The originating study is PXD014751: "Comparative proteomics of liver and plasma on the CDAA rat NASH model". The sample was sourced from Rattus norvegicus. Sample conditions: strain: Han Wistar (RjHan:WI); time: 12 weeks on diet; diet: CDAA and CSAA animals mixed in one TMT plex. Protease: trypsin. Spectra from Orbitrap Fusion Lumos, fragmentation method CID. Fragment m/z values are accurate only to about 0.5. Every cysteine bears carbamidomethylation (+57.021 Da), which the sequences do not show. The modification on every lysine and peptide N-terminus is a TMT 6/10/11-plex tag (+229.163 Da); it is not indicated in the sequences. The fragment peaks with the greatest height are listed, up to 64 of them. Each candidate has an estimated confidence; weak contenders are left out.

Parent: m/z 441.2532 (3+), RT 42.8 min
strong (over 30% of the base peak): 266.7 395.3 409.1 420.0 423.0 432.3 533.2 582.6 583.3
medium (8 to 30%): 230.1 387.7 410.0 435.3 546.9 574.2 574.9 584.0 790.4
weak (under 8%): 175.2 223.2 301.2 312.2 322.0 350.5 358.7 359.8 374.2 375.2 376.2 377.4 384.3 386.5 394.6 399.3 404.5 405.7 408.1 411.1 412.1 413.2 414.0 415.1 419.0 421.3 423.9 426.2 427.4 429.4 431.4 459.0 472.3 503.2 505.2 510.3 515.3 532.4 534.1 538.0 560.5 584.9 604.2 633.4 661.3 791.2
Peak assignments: 175.2 -> y1 +R, 532.4 -> y2 +K, 266.7 -> y2^2+, 395.3 -> y5^2+ +AGE, 533.2 -> b3 +SSE, 604.2 -> b4 +A, 790.4 -> b6 +GE, 574.2 -> b7^2+ +K, 376.2 -> a2, 435.3 -> precursor-H2O^3+, 534.1 -> b3 iso1, 791.2 -> b6 iso1
Plausible peptides: {"SSEAGEKR": "99%"}
Mods: only the fixed ones
Formula: C49[13C]8H98N14[15N]2O19
Bond coverage: 4 of 7
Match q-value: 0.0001
From protein: Vacuolar protein sorting 13 homolog C (Vps13c, A0A8I5ZMR7)
Residues: 440-447
Precursor neutral mass: 1320.738 Da
Residues whose order the peaks leave open: S1-E3, G5-E6